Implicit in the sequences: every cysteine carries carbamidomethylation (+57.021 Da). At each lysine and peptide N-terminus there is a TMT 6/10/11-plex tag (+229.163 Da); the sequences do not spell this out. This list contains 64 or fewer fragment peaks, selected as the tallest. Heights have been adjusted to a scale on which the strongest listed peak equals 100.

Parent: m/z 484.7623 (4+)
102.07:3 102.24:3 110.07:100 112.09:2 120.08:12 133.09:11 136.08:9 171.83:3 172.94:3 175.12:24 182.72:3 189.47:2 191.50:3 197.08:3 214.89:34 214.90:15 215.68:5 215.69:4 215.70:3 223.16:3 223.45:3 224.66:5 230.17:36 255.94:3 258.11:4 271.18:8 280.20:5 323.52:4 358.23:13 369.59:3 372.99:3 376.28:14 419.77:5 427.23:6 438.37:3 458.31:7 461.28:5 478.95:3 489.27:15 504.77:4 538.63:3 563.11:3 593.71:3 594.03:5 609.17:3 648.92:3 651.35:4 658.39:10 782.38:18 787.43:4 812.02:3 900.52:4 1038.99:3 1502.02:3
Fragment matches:
ion	m/z
y1	175.12
y4	458.31
y6	658.39
y7	787.43
y8	900.52
b2	358.23
b3	489.27
y2-NH3	271.18
b6-H2O	782.38
a3	461.28
internal-EAG	258.11
imm(H)	110.07
imm(R-NH3)	112.09
tag ion	230.17
Best match: AGMHSSVHLEEAGILR, probability 0.90
Modified residues: only the fixed ones; Calculated monoisotopic mass: 1935.0199 Da; Error: +0.1 ppm; Cleavages seen: 7 of 15; Residues the ladder does not order: A1-G2, H4-H8, E11-A12, G13-L15

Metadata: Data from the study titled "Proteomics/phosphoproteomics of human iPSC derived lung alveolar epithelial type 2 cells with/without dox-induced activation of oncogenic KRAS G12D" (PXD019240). Material from Homo sapiens was analysed. Sample details: strain: iPSC line with NKX2-1 GFP and SFTPC tdTomato reporters; material: iPSC-derived alveolar epithelial type 2 cells; genotype: doxycycline-inducible KRAS G12D in AAVS1; extract: whole proteome; tmt mix: doxycycline vs vehicle. Proteolysis was carried out with trypsin. Instrument = Q Exactive HF-X. Fragment peaks have been charge-reduced to 1+ wherever their charge could be determined.